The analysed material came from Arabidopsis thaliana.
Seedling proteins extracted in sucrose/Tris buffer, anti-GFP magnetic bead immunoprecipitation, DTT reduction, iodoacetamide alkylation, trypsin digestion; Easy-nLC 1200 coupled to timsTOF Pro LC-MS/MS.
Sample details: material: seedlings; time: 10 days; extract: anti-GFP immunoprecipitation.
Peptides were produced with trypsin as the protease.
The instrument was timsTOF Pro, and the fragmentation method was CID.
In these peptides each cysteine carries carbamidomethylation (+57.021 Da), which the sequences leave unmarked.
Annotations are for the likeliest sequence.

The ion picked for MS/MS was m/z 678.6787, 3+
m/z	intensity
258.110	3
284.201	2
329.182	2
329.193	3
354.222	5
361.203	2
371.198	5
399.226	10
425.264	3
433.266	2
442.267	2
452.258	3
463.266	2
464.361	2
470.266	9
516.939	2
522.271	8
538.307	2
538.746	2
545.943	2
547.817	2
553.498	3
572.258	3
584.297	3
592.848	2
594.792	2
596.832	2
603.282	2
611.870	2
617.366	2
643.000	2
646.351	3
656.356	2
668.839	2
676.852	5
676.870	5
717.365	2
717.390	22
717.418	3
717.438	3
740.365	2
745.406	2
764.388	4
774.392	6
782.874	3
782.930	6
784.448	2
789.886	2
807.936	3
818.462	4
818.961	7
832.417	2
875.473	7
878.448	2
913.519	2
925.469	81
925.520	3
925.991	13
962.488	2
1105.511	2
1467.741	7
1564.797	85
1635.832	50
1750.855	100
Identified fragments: 676.852 is y10++, 1467.741 is y11+, 1564.797 is y12+, 1635.832 is y13+, 1750.855 is y14+, 925.469 is y15++, 284.201 is b3+, 399.226 is b4+, 470.266 is b5+, 433.266 is y3-NH3+, 538.307 is y8-NH3++, 774.392 is y12-NH3++, 452.258 is b5-H2O+
Plausible peptides:
1. ALVDAPDMERIQMNFKR [90%]
Modifications: none; Formula: C87H144N26O26S2; Monoisotopic mass: 2033.0187 Da; Precursor mass error: -2.2 ppm; Explained intensity: 66%; Bonds covered: 6 of 16; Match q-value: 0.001; Residues the ladder does not order: A1-L2, M8-R17